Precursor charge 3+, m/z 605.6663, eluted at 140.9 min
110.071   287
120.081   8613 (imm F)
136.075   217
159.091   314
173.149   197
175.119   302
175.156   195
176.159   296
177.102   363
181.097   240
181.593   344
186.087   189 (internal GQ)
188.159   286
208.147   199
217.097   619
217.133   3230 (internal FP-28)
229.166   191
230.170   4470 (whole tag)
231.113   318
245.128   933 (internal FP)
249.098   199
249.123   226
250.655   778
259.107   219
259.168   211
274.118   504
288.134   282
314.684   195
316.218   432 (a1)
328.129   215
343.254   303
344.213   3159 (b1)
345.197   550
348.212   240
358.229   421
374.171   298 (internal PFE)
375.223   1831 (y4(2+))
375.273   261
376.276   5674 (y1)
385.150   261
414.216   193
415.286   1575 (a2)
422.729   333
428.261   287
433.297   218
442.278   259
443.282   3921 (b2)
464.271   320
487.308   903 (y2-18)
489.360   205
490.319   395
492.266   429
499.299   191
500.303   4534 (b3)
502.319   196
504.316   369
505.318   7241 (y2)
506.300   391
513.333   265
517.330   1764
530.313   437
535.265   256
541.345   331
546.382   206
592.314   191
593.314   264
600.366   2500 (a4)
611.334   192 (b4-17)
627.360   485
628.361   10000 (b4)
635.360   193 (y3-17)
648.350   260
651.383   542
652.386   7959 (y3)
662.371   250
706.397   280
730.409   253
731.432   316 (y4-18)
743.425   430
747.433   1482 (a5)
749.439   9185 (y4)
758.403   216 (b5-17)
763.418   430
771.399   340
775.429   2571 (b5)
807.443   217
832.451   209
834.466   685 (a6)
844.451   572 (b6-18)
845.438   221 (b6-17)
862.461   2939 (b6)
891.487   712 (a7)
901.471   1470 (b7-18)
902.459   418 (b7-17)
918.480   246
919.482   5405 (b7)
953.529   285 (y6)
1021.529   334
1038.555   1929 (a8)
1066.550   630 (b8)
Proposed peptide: [TMT6plex]-NVGQFSGFPFEK[TMT6plex] (99%)
Modifications: a TMT 6/10/11-plex tag on the N-terminus and a TMT 6/10/11-plex tag on K12; Formula: C80[13C]8H129N17[15N]2O22; Mass error: +0.1 ppm; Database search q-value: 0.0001; Protein's organism: Sus scrofa; Stretches of unproven order: none

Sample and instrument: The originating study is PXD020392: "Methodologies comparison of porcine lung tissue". Sample from Sus scrofa domesticus. Experimental condition: material: lung tissue; tmt mix: control and hydrogen sulfide inhalation lung samples; fraction: fraction 4. Digestion was done with trypsin. Acquisition details: instrument Orbitrap Fusion Lumos, fragmentation HCD.